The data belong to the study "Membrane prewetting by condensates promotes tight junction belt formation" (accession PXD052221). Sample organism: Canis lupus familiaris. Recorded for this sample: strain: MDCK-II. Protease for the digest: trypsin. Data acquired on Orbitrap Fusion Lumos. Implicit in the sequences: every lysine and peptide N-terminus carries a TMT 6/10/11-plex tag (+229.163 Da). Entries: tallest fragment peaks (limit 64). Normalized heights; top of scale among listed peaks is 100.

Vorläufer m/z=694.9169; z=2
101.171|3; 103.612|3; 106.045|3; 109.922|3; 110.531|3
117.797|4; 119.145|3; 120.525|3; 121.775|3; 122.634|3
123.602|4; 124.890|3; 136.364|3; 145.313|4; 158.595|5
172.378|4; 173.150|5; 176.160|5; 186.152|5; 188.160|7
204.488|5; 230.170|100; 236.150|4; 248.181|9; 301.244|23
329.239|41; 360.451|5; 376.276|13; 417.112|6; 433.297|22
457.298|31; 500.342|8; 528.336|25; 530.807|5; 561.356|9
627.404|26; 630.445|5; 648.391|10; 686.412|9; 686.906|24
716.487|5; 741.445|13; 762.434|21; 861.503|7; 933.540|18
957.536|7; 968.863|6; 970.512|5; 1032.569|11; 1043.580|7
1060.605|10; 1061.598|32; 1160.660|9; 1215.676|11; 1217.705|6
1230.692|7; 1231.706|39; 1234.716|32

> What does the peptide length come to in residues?
Number of residues: 9.

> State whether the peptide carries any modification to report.
Nope.

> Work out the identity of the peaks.
376.28 → y1+
433.30 → y2+
561.36 → y3+
648.39 → y4+
762.43 → y5+
861.50 → y6+
1060.61 → y8+
530.81 → y8++
329.24 → b1+
457.30 → b2+
528.34 → b3+
627.40 → b4+
741.45 → b5+
1043.58 → y8-NH3+
301.24 → a1+
500.34 → a3+
686.41 → p-NH3++
230.17 → whole tag

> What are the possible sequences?
VQAVNSQGK - 99%

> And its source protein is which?
Neural cell adhesion molecule L1 (L1CAM, A0A8P0TCY1), residues 963 to 971.

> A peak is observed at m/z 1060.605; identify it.
m/z 1060.605 represents y8+, namely the last 8 residues (QAVNSQGK), charge 1+.